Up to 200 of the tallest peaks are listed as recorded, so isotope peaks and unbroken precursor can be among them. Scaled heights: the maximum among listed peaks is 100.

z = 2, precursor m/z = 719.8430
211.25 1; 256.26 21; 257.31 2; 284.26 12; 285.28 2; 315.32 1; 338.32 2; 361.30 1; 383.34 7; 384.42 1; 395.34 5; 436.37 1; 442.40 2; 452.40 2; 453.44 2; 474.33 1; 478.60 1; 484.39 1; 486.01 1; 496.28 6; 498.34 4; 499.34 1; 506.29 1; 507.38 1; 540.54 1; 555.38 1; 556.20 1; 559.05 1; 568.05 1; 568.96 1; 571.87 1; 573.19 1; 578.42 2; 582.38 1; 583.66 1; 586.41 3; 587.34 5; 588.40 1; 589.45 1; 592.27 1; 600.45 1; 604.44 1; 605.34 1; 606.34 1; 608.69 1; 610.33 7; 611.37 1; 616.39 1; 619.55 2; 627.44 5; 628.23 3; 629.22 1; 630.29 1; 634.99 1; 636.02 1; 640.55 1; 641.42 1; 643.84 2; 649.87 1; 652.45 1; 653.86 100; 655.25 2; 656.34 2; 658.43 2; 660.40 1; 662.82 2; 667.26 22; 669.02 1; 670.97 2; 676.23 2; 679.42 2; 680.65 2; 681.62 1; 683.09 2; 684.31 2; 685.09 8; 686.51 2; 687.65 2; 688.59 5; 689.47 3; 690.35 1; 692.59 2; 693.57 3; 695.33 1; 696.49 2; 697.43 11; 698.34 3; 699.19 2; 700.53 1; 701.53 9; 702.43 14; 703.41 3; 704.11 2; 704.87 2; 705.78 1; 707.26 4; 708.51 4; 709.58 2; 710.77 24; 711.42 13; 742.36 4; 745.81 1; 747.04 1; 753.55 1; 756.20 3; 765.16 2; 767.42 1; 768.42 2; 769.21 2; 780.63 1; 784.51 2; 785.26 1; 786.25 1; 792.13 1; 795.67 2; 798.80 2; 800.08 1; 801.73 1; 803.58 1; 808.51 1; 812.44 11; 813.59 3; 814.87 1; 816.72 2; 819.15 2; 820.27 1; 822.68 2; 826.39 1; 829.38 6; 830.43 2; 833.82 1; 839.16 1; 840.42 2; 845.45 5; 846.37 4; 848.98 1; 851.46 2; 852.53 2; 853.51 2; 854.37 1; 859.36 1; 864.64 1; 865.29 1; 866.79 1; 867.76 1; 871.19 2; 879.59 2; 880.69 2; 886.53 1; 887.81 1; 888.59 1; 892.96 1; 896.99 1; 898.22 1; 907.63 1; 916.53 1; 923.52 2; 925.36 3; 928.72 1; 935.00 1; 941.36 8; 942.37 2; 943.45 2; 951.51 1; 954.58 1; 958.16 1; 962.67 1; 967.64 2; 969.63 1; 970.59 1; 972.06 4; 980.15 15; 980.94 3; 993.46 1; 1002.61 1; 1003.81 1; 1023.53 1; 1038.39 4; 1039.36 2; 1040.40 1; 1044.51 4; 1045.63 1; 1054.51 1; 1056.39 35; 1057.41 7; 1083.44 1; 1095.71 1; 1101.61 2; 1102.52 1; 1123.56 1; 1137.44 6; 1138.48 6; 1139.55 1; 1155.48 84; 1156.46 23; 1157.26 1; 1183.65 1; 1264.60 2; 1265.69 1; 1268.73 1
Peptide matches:
  (cam)-LIVDEDSNTGYR, probability 0.70
Observed mass: 1437.671 Da
Peaks accounted for: 1155.48 (y10), 1056.39 (y9), 710.77 (parent-H2O^2+), 1156.46 (y10 M+1), 256.26 (a2), 284.26 (b2), 812.44 (y7), 697.43 (y6), 941.36 (y8), 1057.41 (y9 M+1), 610.33 (y5), 383.34 (b3), 1138.48 (y10-NH3), 1137.44 (y10-H2O), 829.38 (b7), 496.28 (y4), 395.34 (y3), 627.44 (b5), 742.36 (b6), 498.34 (b4), 1044.51 (b9), 1038.39 (y9-H2O), 698.34 (y6 M+1), 813.59 (y7 M+1), 925.36 (b8-H2O), 1264.60 (b11), 942.37 (y8 M+1), 578.42 (y10^2+), 1039.36 (y9-H2O M+1), 830.43 (b7 M+1), 1265.69 (b11 M+1), 1045.63 (b9 M+1), 499.34 (b4 M+1), 1139.55 (y10-NH3 M+1), 611.37 (y5 M+1), 384.42 (b3 M+1)

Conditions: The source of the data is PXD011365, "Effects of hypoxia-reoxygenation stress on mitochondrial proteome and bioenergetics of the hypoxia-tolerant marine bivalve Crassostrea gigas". The analysed material came from Magallana gigas. The sample: material: gill mitochondria; extract: phosphoprotein-enriched mitochondrial proteins. Enzyme: trypsin. Which fragmentation method? CID. Fragments were measured at unit resolution, so match them within 0.5 m/z.